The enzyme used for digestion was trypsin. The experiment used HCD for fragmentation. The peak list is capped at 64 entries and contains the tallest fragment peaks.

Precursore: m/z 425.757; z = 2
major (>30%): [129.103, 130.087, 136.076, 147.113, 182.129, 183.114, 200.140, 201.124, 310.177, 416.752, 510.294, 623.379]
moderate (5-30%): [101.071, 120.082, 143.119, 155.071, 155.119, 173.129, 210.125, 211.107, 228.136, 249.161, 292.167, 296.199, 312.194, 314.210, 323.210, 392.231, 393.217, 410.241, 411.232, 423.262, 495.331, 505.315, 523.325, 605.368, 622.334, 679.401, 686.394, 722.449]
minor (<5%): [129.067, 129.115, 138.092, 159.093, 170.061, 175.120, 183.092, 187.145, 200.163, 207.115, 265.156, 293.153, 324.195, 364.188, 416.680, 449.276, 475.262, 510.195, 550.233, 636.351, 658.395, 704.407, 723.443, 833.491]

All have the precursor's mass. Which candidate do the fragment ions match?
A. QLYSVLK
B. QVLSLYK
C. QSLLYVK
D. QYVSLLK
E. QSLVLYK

Choose B, QVLSLYK.

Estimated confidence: very strong
Peak assignments:
ion	m/z
internal LS-H2O	183.114
y4	510.294
imm(Y)	136.076
y1	147.113
y2	310.177
y5	623.379
y1-H2O	129.103
parent-H2O²⁺	416.752
y1-NH3	130.087
a2	200.140
internal LS	201.124
b4-H2O	410.241
b2-H2O	210.125
y3	423.262
b5-H2O	523.325
internal LSL-H2O	296.199
a1	101.071
internal LS-CO	173.129
b3-H2O	323.210
y2-H2O	292.167
b2-NH3	211.107
b2	228.136
y6	722.449
b6-H2O	686.394
internal LSL	314.210
y5²⁺	312.194
y5-H2O	605.368
b3-NH3	324.195
internal SLY	364.188
y2-NH3	293.153
b6	704.407